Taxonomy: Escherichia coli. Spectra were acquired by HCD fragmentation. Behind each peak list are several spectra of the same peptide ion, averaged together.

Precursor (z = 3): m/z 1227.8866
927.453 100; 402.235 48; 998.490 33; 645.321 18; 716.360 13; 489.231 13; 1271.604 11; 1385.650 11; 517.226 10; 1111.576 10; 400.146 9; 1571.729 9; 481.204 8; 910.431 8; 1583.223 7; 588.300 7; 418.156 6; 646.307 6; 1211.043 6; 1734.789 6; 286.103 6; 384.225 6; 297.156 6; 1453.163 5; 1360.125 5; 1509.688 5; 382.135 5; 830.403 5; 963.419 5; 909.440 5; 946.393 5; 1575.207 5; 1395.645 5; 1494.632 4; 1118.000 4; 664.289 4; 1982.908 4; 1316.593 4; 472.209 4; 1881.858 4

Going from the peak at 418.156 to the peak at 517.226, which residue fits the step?
The gap comes to 99.070. The residue that fits is valine (V), residue mass 99.068.

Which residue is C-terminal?
Lysine, K.

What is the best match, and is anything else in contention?
SSEGGVFNNAAQVWN[+0.9840]HTFYWNC[+57.0215]LAPNAGGEPTGK, 99%

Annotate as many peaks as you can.
286.103 b3-H2O | 384.225 y4-H2O | 400.146 b5-H2O | 402.235 y4 | 418.156 b5 | 489.231 a6 | 517.226 b6 | 588.300 y6 | 645.321 y7 | 664.289 b7 | 716.360 y8 | 830.403 y9 | 909.440 y10-H2O | 910.431 y10-NH3 | 927.453 y10 | 946.393 b10-NH3 | 963.419 b10 | 998.490 y11 | 1111.576 y12 | 1118.000 y20 2+ | 1211.043 y21 2+ | 1271.604 y13 | 1360.125 y24 2+ | 1385.650 y14 | 1395.645 y25 2+ | 1509.688 y27 2+ | 1571.729 y15 | 1583.223 y28 2+ | 1734.789 y16 | 1881.858 y17 | 1982.908 y18

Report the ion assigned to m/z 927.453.
For m/z 927.453, the assignment is y10: the last 10 residues (PNAGGEPTGK), charge 1+.

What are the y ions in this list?
y4, y6, y7, y8, y9, y10, y11, y12, y13, y14, y15, y16, y17, y18, y20, y21, y24, y25, y27 and y28.

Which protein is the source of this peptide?
Superoxide dismutase [Fe] (sodB, P0AGD3), residues 59 to 92.